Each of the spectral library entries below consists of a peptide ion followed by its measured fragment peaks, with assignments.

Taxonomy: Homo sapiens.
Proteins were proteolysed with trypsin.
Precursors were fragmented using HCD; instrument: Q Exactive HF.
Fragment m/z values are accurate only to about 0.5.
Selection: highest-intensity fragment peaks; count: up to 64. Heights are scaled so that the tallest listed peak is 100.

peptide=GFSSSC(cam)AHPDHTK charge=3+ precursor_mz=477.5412
120.3 44 imm. F
129.1 36 y1-H2O
130.1 18
138.1 15
147.1 24 y1
159.1 83
175.1 29
177.1 100 a2
178.2 13
181.2 24
187.1 19 b2-H2O
205.2 13 b2
209.2 10
221.1 14
226.2 12
239.2 13
240.1 11
244.1 12
248.2 15 y2
249.2 12
272.2 15
299.2 10
312.2 12
313.2 10
332.2 14
359.0 11
367.3 19
370.1 10
371.1 12
376.1 40
385.2 20 y3
403.3 11 y7(2+)
405.0 17
423.3 13
425.4 19
431.2 13
434.0 11
442.2 11
444.8 14
446.1 19
456.2 12
459.2 16
460.2 12
561.3 10
579.3 25 y5-H2O
596.4 10
597.3 39 y5
598.2 15 y5 13C
602.3 12
613.7 10 y11(2+)
630.1 20
640.4 11
660.4 26
661.3 12
670.3 17
710.4 10
734.3 14 y6
736.3 25
739.4 11
750.5 19
767.4 69
768.4 32
868.5 24
869.6 10
Probability correct: 0.99

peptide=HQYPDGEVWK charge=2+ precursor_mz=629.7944
129.2 100 y1-H2O
130.2 16
136.2 20 imm. Y
147.2 27 y1
155.1 30
159.2 49 imm. W
175.1 33
185.1 12
195.2 12
213.2 16
240.2 20
241.1 10
248.2 13 b2-H2O
249.2 28 b2-NH3
258.2 14
259.1 11
266.1 35 b2
270.2 12
286.3 11
288.1 14
298.1 10
316.2 14 y2-NH3
333.3 32 y2
353.1 11
359.2 12
369.2 14
371.2 10
387.2 9
399.2 30
400.8 9
411.2 33 b3-H2O
429.1 20 b3
430.3 28
432.3 12 y3
455.2 18
498.3 19 a4
501.2 35
502.3 13
516.2 12
565.2 26
611.3 26
612.4 30
618.4 16 y5
620.5 17
621.2 10
641.4 12 b5
742.4 60
743.4 30
809.3 11 b7-H2O
827.4 31 b7
830.4 29 y7
831.4 10 y7 13C
871.5 44
872.5 28
926.6 15 b8
983.6 11
993.5 24 y8
1000.5 97
1001.5 40
1044.7 10
1111.7 15
1129.6 97
1130.6 57
1139.6 16
Probability correct: 0.99

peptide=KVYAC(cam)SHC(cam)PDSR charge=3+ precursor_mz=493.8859
129.1 64
133.2 11
136.1 22 imm. Y
157.1 7 y1-H2O
175.1 16 y1
183.1 18
197.2 7
200.2 7 a2
207.2 11
211.2 8 b2-NH3
228.2 10 b2
235.3 18
238.9 8
262.1 100 y2
263.2 20
267.1 6
373.3 10 b3-H2O
377.2 7 y3
379.6 9
385.2 7
386.4 15 y6(2+)
401.3 11
402.2 6
404.4 7
408.8 10
410.4 8
411.2 7
412.3 10
423.0 7
424.1 9 b7(2+)
428.6 7
429.3 27
430.2 11
450.4 8
456.2 6 y4-H2O
457.4 8
461.5 16
462.4 7
474.2 44 y4
475.4 25
476.3 14
509.9 20 y8(2+)
545.3 23 y9(2+)
591.4 7
619.3 7
626.7 24 y10(2+)
627.4 9
628.0 7
634.4 26 y5
635.3 12 y5 13C
676.3 9 y11(2+)
720.2 7
751.2 9
761.4 7
771.5 18 y6
772.4 7 y6 13C
779.3 10
828.5 7 b7-H2O
849.5 7
858.4 16 y7
859.3 6 y7 13C
1018.5 14 y8
1089.5 18 y9
1090.5 8 y9 13C
Probability correct: 0.99

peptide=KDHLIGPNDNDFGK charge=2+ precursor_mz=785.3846
129.2 29 y1-H2O
147.1 33 y1
175.1 19
185.1 13
204.2 21 y2
223.2 16
226.2 21 b2-H2O
232.2 17
235.2 19
244.1 48 b2
245.2 15
251.3 14
253.1 18
256.2 21
258.1 14
260.2 18
272.2 14
282.3 18
289.2 34
313.3 14
327.2 76
341.2 13
343.2 19
344.2 16
351.2 25 y3
356.2 15
363.2 14 b3-H2O
366.3 16
370.1 13
371.2 14
381.1 16 b3
388.2 33
397.2 35
398.1 100
414.3 23
415.2 17
459.3 23
466.3 20 y4
476.3 16 b4-H2O
494.2 17 b4
497.3 52
525.2 15
526.1 21
568.1 31
579.3 17 a5
580.4 14 y5
589.3 13 b5-H2O
607.4 16 b5
639.3 17
656.5 15
657.2 15
697.1 15
719.4 16
721.4 52 y13(2+)
725.2 14
739.4 19
755.4 16
758.4 23
767.4 22
768.4 17
857.5 17 b8-H2O
963.5 29 y9
1076.6 15 y10
1114.7 13
Probability correct: 0.99